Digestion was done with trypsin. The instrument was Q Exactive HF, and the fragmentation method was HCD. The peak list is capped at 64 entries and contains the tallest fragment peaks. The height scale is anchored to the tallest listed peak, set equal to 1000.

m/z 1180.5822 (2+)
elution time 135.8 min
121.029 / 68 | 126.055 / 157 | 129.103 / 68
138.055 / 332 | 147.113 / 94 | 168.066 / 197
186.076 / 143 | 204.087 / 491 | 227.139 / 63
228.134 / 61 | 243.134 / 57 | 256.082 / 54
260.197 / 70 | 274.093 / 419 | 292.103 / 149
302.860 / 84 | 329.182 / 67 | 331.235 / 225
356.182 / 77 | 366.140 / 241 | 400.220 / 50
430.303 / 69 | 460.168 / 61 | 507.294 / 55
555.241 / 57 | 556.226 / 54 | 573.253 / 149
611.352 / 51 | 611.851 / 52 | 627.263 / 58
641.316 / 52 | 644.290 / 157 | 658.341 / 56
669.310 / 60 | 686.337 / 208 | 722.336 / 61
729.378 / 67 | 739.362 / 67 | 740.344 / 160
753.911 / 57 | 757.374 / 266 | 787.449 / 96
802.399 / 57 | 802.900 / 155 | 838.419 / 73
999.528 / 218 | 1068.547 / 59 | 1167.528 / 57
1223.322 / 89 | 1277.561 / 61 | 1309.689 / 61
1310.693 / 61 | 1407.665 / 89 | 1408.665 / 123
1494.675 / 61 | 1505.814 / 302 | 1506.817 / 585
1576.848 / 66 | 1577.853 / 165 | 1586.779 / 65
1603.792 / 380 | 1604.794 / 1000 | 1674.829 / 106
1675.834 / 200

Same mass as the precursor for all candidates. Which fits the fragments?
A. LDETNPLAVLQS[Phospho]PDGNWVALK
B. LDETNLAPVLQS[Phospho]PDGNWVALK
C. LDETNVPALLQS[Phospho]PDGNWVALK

B.

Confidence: high
Matched peaks:
y1: 147.113
y2: 260.197
y3: 331.235
y4: 430.303
y7: 787.449
y9: 999.528
y12: 1407.665
y14: 1603.792
y14^2+: 802.399
y15: 1674.829
b5: 573.253
b6: 686.337
b7: 757.374
y1-H2O: 129.103
y10-H3PO4: 1068.547
y11-NH3: 1277.561
y12-H3PO4: 1309.689
y14-H3PO4: 1505.814
y15-H3PO4: 1576.848
b5-H2O: 555.241
b5-NH3: 556.226
b6-NH3: 669.310
b7-H2O: 739.362
b7-NH3: 740.344
a6: 658.341
a7: 729.378
int. TNL: 329.182
int. TNLA: 400.220
int. DETN: 460.168
y12-H3PO4 13C: 1310.693
y12 13C: 1408.665
y15 13C: 1675.834